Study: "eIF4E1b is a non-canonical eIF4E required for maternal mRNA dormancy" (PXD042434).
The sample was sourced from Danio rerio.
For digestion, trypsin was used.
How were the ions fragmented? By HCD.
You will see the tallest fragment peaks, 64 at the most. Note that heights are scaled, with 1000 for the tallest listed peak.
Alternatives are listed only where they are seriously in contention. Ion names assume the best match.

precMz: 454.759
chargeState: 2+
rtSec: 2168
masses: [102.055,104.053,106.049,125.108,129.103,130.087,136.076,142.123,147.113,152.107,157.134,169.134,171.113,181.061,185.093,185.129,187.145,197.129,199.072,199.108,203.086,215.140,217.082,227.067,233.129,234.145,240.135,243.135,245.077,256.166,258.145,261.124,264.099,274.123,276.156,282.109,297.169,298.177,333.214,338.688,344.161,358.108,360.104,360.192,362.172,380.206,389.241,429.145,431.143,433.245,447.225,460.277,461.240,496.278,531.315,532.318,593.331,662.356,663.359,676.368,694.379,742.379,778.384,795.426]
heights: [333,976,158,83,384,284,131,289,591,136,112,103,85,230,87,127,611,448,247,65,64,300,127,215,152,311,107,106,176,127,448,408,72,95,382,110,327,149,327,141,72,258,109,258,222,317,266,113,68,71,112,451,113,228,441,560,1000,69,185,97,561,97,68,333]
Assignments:
y1+	147.113
y2+	234.145
y3+	333.214
y4+	496.278
y5+	593.331
y5++	297.169
y6+	694.379
y7+	795.426
b2+	215.140
y1-H2O+	129.103
y1-NH3+	130.087
y6-H2O+	676.368
y6-H2O++	338.688
b2-H2O+	197.129
b3-H2O+	298.177
a2+	187.145
internal TPY-H2O	344.161
internal PYV	360.192
internal TPY	362.172
internal PYVS	447.225
internal TPYV	461.240
Imm-Y	136.076
Best candidate: LTTPYVSK 99%
Mods: none
Molecular formula: C42H69N9O13
Bonds covered: 7 of 7
Source protein: PAT1 homolog 2 (patl2, E7FAC4)
Further peaks fit a co-eluting peptide: EDMAALEK, charge 2, m/z 453.72; its peaks: b2+ 245.077, y2+ 276.156, y3+ 389.241, y4+ 460.277, y5+ 531.315, y6+ 662.356